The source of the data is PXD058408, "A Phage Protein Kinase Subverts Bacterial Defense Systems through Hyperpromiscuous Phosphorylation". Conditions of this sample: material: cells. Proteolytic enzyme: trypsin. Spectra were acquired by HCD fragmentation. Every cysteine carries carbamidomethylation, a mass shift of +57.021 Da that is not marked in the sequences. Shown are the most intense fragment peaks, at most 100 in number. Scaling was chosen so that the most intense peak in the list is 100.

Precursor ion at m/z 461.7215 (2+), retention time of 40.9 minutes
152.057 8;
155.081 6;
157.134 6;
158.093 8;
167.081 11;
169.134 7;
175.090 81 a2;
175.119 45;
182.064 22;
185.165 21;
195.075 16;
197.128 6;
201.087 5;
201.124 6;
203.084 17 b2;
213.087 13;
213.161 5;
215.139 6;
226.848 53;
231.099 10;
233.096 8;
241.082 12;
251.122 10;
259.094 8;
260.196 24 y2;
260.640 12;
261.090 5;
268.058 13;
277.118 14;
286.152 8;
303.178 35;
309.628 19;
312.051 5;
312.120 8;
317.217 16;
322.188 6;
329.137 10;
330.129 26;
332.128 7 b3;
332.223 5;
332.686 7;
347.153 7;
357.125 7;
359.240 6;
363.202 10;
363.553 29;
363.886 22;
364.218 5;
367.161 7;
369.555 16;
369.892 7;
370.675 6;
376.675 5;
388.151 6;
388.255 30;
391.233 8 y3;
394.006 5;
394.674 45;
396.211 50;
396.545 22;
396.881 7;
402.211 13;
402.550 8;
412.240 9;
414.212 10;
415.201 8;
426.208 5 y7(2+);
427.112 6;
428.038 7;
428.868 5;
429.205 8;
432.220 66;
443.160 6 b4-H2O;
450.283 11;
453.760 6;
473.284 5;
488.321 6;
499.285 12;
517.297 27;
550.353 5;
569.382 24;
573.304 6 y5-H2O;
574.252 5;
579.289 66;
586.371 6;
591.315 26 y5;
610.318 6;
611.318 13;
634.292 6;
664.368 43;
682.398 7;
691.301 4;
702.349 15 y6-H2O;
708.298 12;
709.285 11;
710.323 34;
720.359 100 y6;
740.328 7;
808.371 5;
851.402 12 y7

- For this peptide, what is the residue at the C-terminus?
  Lysine, written K.

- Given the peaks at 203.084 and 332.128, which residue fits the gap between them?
  Taking the difference yields 129.044, in agreement with glutamate (E), residue mass 129.043.

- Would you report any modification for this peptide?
  No reportable modification.

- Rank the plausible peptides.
  AMEEAMIK
Probability: 95%
Probable co-eluting peptide: EEFEAGIK [z=2] - b2 259.094, y3 317.217, y4 388.255, y5 517.297, y6 664.368